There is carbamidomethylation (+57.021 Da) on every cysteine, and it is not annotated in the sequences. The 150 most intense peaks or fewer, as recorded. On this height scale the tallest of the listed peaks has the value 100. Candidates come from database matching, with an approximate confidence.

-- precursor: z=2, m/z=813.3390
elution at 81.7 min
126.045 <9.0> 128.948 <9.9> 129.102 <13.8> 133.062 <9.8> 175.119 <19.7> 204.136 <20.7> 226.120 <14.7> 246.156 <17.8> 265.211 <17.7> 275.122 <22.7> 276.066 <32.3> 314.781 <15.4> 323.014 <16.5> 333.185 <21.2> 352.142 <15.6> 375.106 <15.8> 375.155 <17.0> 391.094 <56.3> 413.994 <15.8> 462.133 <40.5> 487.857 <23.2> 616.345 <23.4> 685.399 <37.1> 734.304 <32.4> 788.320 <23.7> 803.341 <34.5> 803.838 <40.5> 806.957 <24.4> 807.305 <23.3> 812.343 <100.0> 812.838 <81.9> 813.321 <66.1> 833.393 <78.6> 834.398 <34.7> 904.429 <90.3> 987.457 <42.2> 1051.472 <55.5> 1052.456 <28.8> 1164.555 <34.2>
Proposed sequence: DCDALM[Oxidation]AGCIQEAR (prob. 0.99)
Precursor mass error: -0.6 ppm
Share of listed intensity explained: 38%
Backbone bonds with an ion: 9 of 13
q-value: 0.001
Protein's organism: Homo sapiens
Neutral mass: 1624.663 Da
Order not fixed by the main ion series: D1-C2, G8-C9, I10-E12
Fragment annotation:
y1 175.119
y2 246.156
b2 276.066
b3 391.094
b4 462.133
y5 616.345
y7 833.393
y7 iso1 834.398
y8 904.429
y9 1051.472
y10 1164.555

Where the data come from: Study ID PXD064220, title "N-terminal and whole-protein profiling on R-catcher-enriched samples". The specimen is from Homo sapiens. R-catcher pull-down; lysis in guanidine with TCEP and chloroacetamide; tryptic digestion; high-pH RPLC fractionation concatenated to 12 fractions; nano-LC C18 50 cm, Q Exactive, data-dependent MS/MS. The proteins were cleaved with trypsin. The instrument in this experiment was Q Exactive; ions were fragmented by HCD.